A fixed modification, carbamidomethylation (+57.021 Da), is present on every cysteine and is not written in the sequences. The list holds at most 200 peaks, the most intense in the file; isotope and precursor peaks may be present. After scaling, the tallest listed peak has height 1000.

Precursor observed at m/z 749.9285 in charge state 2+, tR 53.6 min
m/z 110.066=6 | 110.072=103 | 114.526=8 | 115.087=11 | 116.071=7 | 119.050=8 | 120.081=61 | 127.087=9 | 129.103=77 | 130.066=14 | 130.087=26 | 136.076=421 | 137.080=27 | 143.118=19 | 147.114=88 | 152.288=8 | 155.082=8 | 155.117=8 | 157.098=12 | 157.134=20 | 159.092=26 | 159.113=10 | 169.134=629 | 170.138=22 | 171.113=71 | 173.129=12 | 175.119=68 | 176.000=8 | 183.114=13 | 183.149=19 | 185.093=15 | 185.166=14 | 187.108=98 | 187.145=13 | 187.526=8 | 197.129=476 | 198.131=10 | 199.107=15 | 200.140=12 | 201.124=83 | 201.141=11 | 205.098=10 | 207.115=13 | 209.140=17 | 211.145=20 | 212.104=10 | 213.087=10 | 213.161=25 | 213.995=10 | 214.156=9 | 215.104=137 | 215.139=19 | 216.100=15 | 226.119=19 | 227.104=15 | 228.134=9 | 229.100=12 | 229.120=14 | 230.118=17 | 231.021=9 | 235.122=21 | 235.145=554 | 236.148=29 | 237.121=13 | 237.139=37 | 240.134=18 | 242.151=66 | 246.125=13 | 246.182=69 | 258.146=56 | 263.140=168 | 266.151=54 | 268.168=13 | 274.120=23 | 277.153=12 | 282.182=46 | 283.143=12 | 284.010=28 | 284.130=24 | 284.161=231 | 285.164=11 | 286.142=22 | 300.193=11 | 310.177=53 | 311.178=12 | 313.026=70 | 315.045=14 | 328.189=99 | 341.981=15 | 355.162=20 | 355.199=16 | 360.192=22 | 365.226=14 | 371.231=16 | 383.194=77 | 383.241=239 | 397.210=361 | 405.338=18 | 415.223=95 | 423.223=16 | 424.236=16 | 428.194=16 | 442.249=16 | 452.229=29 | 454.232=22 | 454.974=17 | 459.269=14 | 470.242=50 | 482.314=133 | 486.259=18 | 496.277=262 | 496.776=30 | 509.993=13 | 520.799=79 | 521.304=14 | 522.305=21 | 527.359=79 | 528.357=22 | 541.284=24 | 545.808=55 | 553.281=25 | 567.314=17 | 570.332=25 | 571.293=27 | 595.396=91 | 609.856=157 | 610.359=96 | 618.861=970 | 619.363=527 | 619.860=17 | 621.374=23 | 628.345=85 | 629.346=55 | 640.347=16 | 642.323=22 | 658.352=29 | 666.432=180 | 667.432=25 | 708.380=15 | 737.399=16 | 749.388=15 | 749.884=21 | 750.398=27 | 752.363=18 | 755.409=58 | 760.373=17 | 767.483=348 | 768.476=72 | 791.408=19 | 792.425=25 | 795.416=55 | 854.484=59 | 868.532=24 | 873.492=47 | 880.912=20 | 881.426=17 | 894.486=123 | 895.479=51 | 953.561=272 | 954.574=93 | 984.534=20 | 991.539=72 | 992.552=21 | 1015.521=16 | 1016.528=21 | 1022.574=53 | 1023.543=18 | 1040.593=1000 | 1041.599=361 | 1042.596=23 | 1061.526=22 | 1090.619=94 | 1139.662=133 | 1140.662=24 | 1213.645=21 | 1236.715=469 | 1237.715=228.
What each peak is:
ion	m/z
y1	147.114
y2	246.182
y3	383.241
y4	482.314
y5	595.396
y6	666.432
y7	767.483
y8	953.561
y9	1040.593
y9++	520.799
y10	1139.662
y10++	570.332
y11	1236.715
y11++	618.861
b2	263.140
b3	360.192
y1-H2O	129.103
y1-NH3	130.087
y9-H2O	1022.574
y11-H2O++	609.856
a2	235.145
internal VS-CO	159.113
internal VP-CO	169.134
internal LV-CO	185.166
internal VS	187.108
internal VP	197.129
internal LV	213.161
internal SW-CO	246.125
internal PVS-H2O	266.151
internal SW	274.120
internal PVS	284.161
internal PVSW	470.242
internal PVSWT	571.293
internal PVSWTA	642.323
Imm-H	110.072
Imm-Y	136.076
Imm-W	159.092
Imm-Y isotope	137.080
internal VP-CO isotope	170.138
internal VP isotope	198.131
a2 isotope	236.148
internal PVS isotope	285.164
y9++ isotope	521.304
y11-H2O++ isotope	610.359
y11++ isotope	619.363
y11++ 2nd isotope	619.860
y6 isotope	667.432
y9 isotope	1041.599
y9 2nd isotope	1042.596
y10 isotope	1140.662
y11 isotope	1237.715
Peptide: YVPVSWTALVHVK 99%
Modifications: none
Elemental formula: C73H111N17O17
Precursor mass error: +5.4 ppm
Intensity explained: 68%
Backbone bonds with an ion: 11 of 12
Neutral mass: 1497.842 Da
Order not shown by the fragments: Y1-V2

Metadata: In terms of species, the sample is from Homo sapiens. Peptides were fragmented with HCD.